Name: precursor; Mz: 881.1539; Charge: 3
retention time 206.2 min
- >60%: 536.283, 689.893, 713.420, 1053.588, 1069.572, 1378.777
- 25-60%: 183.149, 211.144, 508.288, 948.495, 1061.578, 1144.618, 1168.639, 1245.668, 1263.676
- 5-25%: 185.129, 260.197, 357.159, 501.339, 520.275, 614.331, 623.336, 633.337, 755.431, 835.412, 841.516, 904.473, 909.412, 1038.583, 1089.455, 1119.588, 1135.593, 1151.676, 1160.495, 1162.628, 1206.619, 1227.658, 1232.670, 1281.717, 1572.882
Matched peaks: 260.197 = y2 +IK, 501.339 = y4 +QL, 713.420 = y6 +PD, 841.516 = y7 +K, 1069.572 = y8 +C[Nethylmaleimide], 1168.639 = y9 +V, 1281.717 = y10 +L, 1378.777 = y11 +P, 689.893 = y11 2+, 1053.588 = y17 2+, 185.129 = b2 +LA, 536.283 = b5 +VDH, 633.337 = b6 +P, 835.412 = b7 +W[Oxidation], 948.495 = b8 +L, 1061.578 = b9 +L, 1162.628 = b10 +T, 1263.676 = b11 +T, 1572.882 = b14 +PLV, 1144.618 = b10-H2O, 1245.668 = b11-H2O, 623.336 = b11-H2O 2+, 508.288 = a5, 183.149 = int PL-CO, 211.144 = int PL, 357.159 = int C[Nethylmaleimide]K
Sequences that fit:
* LAVDHPW[Oxidation]LLTTPLVC[Nethylmaleimide]KPDQLIK, 90%
Formula: C123H197N29O33S
Mass error: +1.9 ppm
Explained intensity: 81%
Bond coverage: 15 of 21
Order not shown by the fragments: L1-A2, V3-H5, P17-D18, Q19-L20, I21-K22

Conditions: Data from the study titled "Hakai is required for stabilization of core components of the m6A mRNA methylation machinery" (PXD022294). organism=Drosophila melanogaster. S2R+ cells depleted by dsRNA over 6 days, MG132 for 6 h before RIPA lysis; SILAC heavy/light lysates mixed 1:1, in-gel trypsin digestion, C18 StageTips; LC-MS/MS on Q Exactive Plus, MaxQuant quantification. Experimental condition: strain: S2R+; material: cells; genotype: control knockdown (lacZ dsRNA). For digestion, trypsin was used. Which instrument and fragmentation? Q Exactive Plus and HCD.